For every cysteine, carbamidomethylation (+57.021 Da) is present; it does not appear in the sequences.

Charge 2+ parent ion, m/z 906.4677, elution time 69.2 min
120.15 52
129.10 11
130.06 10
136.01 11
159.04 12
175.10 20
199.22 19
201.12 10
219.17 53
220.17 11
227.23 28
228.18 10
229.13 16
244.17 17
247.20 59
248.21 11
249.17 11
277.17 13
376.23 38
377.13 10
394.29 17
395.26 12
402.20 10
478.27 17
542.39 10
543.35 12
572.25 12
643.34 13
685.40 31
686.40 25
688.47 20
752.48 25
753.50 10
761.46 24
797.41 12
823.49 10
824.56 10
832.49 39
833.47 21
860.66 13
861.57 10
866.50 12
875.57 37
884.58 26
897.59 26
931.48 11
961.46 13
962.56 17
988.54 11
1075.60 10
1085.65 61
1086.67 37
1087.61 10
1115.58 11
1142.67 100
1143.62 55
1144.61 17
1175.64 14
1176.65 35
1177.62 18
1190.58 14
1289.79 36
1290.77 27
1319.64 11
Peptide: FVEFFGPGVASLSIADR 99%
Mods: none; Elemental formula: C85H126N20O24; Monoisotopic mass: 1810.9254 Da; Mass error: -2.5 ppm; Share of listed intensity explained: 49%; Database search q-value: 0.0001; Measured neutral mass: 1810.921 Da; Residues whose order the peaks leave open: F1-V2, S11-D16
Matched peaks: 1142.67 is y12, 1085.65 is y11, 247.20 is b2, 1143.62 is y12+i, 219.17 is a2, 832.49 is y8, 376.23 is b3, 1086.67 is y11+i, 1289.79 is y13, 1290.77 is y13+i, 897.59 is precursor-H2O(2+), 761.46 is y7, 833.47 is y8+i, 175.10 is y1, 962.56 is b9-H2O, 229.13 is b2-H2O, 543.35 is y5-H2O or y11(2+), 988.54 is y10, 931.48 is y9, 377.13 is b3+i

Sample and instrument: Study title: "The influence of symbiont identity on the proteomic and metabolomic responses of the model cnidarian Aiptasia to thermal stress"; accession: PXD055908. The sample material stems from Exaiptasia diaphana. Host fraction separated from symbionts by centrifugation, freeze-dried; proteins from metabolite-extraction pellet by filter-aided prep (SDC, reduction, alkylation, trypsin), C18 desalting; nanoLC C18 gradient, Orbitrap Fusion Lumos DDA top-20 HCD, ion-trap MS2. Recorded for this sample: material: host tissue fraction (symbionts removed). The proteins were cleaved with trypsin. Which instrument and fragmentation? Orbitrap Fusion Lumos and HCD. The fragment scans are low resolution (about ±0.5 m/z).